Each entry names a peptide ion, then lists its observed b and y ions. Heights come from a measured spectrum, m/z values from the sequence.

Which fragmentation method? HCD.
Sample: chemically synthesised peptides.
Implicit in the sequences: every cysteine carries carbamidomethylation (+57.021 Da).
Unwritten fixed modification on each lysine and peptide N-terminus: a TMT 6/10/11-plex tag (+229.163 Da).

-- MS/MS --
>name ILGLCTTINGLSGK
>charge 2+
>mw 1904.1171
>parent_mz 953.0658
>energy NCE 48
343.254 = 100% = b1+; 376.276 = 21% = y1+; 433.297 = 18% = y2+; 456.338 = 38% = b2+; 513.360 = 61% = b3+; 520.329 = 23% = y3+; 626.444 = 19% = b4+; 633.413 = 4% = y4+; 690.435 = 10% = y5+; 786.474 = 12% = b5+;
804.478 = 6% = y6+; 887.522 = 5% = b6+; 917.562 = 3% = y7+; 988.570 = 3% = b7+; 1215.697 = 1% = b9+

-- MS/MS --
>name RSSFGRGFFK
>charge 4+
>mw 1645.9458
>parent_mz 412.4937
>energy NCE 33
193.639 = 11% = b1++; 237.155 = 4% = b2++; 262.176 = 7% = y2++; 280.671 = 2% = b3++; 307.514 = 12% = b6+++; 326.521 = 3% = b7+++; 375.544 = 2% = b8+++; 376.276 = 100% = y1+; 382.716 = 6% = b5++; 386.271 = 3% = b1+;
424.566 = 5% = b9+++; 470.782 = 36% = y6++; 523.344 = 39% = y2+; 544.316 = 35% = y7++; 587.832 = 14% = y8++; 631.348 = 14% = y9++; 636.346 = 6% = b9++; 670.413 = 4% = y3+; 727.434 = 7% = y4+

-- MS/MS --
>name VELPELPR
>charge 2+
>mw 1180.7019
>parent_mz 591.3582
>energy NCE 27
175.119 = 13% = y1+; 272.172 = 17% = y2+; 329.239 = 30% = b1+; 385.256 = 100% = y3+; 458.281 = 34% = b2+; 571.365 = 31% = b3+; 611.351 = 20% = y5+; 724.435 = 19% = y6+; 797.461 = 73% = b5+; 853.478 = 19% = y7+;
910.545 = 32% = b6+; 1007.597 = 5% = b7+

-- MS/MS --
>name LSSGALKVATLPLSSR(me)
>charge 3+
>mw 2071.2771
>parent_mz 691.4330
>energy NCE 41
189.135 = 100% = y1+; 276.167 = 9% = y2+; 343.254 = 60% = b1+; 363.199 = 8% = y3+; 430.286 = 39% = b2+; 476.283 = 5% = y4+; 517.318 = 15% = b3+; 558.363 = 94% = b7++; 573.336 = 58% = y5+; 574.340 = 36% = b4+;
607.897 = 43% = b8++; 643.416 = 51% = b9++; 645.377 = 38% = b5+; 657.919 = 15% = y10++; 686.420 = 18% = y6+; 693.940 = 76% = b10++; 714.461 = 11% = y11++; 749.980 = 8% = y12++; 750.482 = 40% = b11++; 758.461 = 23% = b6+;
778.490 = 10% = y13++; 787.467 = 25% = y7+; 799.008 = 3% = b12++; 822.006 = 8% = y14++; 855.550 = 6% = b13++; 858.504 = 38% = y8+; 865.522 = 30% = y15++; 899.066 = 3% = b14++; 957.573 = 57% = y9+; 1314.831 = 6% = y10+

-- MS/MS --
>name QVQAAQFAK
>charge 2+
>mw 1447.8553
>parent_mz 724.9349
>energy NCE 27
358.229 = 100% = b1+; 376.276 = 68% = y1+; 447.313 = 38% = y2+; 457.297 = 78% = b2+; 585.356 = 58% = b3+; 594.381 = 44% = y3+; 656.393 = 42% = b4+; 722.440 = 34% = y4+; 727.430 = 39% = b5+; 793.477 = 50% = y5+;
855.489 = 28% = b6+; 864.514 = 47% = y6+; 992.573 = 56% = y7+; 1002.557 = 25% = b7+; 1073.594 = 24% = b8+; 1091.641 = 48% = y8+

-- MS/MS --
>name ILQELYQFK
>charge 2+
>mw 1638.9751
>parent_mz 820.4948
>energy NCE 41
343.254 = 100% = b1+; 376.276 = 49% = y1+; 456.338 = 55% = b2+; 523.344 = 51% = y2+; 584.397 = 48% = b3+; 651.403 = 31% = y3+; 713.440 = 83% = b4+; 814.466 = 32% = y4+; 826.524 = 42% = b5+; 927.550 = 16% = y5+;
989.587 = 20% = b6+; 1056.593 = 10% = y6+; 1117.646 = 11% = b7+; 1184.651 = 7% = y7+; 1264.714 = 2% = b8+; 1297.735 = 9% = y8+

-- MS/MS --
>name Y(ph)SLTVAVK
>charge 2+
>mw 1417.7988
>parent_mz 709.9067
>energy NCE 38
376.276 = 100% = y1+; 430.294 = 3% = y6++; 473.200 = 36% = b1+; 475.344 = 44% = y2+; 546.381 = 71% = y3+; 560.232 = 29% = b2+; 645.450 = 31% = y4+; 673.316 = 29% = b3+; 746.497 = 32% = y5+; 774.364 = 27% = b4+;
859.581 = 13% = y6+; 873.432 = 32% = b5+; 944.469 = 44% = b6+; 946.613 = 19% = y7+; 1043.538 = 29% = b7+

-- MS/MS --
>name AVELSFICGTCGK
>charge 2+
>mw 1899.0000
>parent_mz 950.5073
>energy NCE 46
301.207 = 100% = b1+; 376.276 = 15% = y1+; 400.276 = 46% = b2+; 433.297 = 13% = y2+; 529.318 = 87% = b3+; 593.328 = 12% = y3+; 642.402 = 26% = b4+; 694.376 = 4% = y4+; 729.434 = 28% = b5+; 751.397 = 8% = y5+;
876.503 = 7% = b6+; 911.428 = 8% = y6+

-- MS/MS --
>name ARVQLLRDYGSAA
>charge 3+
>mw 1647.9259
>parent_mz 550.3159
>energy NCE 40
161.092 = 100% = y2+; 229.158 = 65% = b2++; 248.124 = 9% = y3+; 278.692 = 4% = b3++; 301.207 = 17% = b1+; 342.721 = 26% = b4++; 399.263 = 22% = b5++; 455.805 = 35% = b6++; 457.308 = 9% = b2+; 533.856 = 13% = b7++;
556.377 = 17% = b3+; 591.369 = 35% = b8++; 672.901 = 9% = b9++; 674.870 = 9% = y12++; 701.412 = 22% = b10++; 739.337 = 13% = y7+; 744.928 = 26% = b11++; 852.421 = 22% = y8+; 965.505 = 17% = y9+; 1093.564 = 13% = y10+;
1192.632 = 13% = y11+

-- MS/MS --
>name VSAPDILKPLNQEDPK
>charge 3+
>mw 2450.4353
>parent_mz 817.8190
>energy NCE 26
376.276 = 4% = y1+; 473.328 = 55% = y2+; 480.253 = 4% = y6++; 585.322 = 42% = y8++; 588.355 = 9% = y3+; 641.910 = 100% = b8++; 690.437 = 9% = b9++; 717.398 = 10% = y4+; 746.979 = 12% = b10++; 804.000 = 7% = b11++;
812.472 = 19% = b6+; 845.457 = 6% = y5+; 868.030 = 8% = b12++; 932.551 = 6% = b13++; 959.500 = 11% = y6+; 990.064 = 19% = b14++; 1072.584 = 4% = y7+; 1169.636 = 33% = y8+; 1282.813 = 31% = b8+; 1492.950 = 1% = b10+

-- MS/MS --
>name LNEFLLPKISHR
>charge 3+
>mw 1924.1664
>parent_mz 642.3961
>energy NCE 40
175.119 = 97% = y1+; 312.178 = 9% = y2+; 343.254 = 34% = b1+; 399.210 = 15% = y3+; 457.297 = 26% = b2+; 483.806 = 38% = y6++; 512.294 = 11% = y4+; 540.348 = 12% = y7++; 586.340 = 96% = b3+; 596.890 = 6% = y8++;
670.424 = 14% = y9++; 707.447 = 23% = b8++; 733.408 = 100% = b4+; 734.945 = 4% = y10++; 763.989 = 7% = b9++; 791.967 = 18% = y11++; 807.505 = 10% = b10++; 846.492 = 75% = b5+; 869.552 = 7% = y5+; 876.035 = 17% = b11++;
959.576 = 36% = b6+; 966.605 = 92% = y6+; 1079.689 = 27% = y7+; 1192.773 = 15% = y8+; 1339.841 = 8% = y9+; 1468.884 = 3% = y10+; 1582.927 = 4% = y11+

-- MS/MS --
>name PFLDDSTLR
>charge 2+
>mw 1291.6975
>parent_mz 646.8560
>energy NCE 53
175.119 = 100% = y1+; 288.203 = 12% = y2+; 327.223 = 4% = b1+; 389.251 = 5% = y3+; 474.291 = 39% = b2+; 476.283 = 43% = y4+; 587.375 = 11% = b3+; 591.310 = 13% = y5+; 702.402 = 14% = b4+; 706.337 = 2% = y6+;
817.429 = 19% = b5+; 904.461 = 2% = b6+

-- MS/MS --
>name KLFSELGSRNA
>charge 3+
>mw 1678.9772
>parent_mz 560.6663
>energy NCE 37
204.098 = 7% = y2+; 294.218 = 52% = b1++; 350.760 = 38% = b2++; 424.294 = 38% = b3++; 467.810 = 24% = b4++; 504.252 = 21% = y5+; 532.331 = 100% = b5++; 587.428 = 7% = b1+; 588.873 = 31% = b6++; 660.900 = 24% = b8++;
746.379 = 10% = y7+; 833.411 = 24% = y8+; 980.480 = 14% = y9+; 1093.564 = 14% = y10+